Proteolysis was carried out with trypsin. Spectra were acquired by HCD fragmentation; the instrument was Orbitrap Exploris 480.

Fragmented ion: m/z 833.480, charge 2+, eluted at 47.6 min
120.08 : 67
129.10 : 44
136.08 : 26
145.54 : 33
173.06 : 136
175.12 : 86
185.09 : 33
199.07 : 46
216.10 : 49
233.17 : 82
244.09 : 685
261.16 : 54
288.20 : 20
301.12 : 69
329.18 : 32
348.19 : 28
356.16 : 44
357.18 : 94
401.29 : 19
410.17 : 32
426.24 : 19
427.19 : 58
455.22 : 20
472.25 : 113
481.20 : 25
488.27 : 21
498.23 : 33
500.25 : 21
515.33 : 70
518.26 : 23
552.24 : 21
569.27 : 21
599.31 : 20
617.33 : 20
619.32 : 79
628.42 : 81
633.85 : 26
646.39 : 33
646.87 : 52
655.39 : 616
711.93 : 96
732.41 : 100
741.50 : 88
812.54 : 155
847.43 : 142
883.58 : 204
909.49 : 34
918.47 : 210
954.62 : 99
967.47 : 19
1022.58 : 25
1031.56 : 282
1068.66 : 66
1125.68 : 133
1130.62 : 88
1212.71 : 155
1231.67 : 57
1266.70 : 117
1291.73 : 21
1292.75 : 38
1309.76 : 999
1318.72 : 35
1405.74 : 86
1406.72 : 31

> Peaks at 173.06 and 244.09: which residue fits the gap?
The spacing of 71.03 matches alanine (A), whose residue mass is 71.04.

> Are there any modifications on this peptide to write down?
No, there is none to report.

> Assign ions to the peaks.
b2 173.06, y1 175.12, internal PS 185.09, a3 216.10, b3 244.09, y2 288.20, a4 329.18, internal PSGN 356.16, b4 357.18, y3 401.29, internal PSGNA 427.19, internal PSGNAA 498.23, y4 515.33, y5 628.42, y13-NH3²⁺ 646.87, y13²⁺ 655.39, y14²⁺ 711.93, y6 741.50, y7 812.54, y8 883.58, y9 954.62, y10 1068.66, y11 1125.68, y12 1212.71, y13-NH3 1292.75, y13 1309.76

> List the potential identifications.
1) DGALPSGNAAALLNLLR 90%
Looks chimeric with: LFSSTVLADLFPAER (2+, m/z 833.46): b2 261.16, b3 348.19, y4 472.25, y5 619.32, y6 732.41, y7 847.43, y8 918.47, y9 1031.56, y10 1130.62, y11 1231.67, y13 1405.74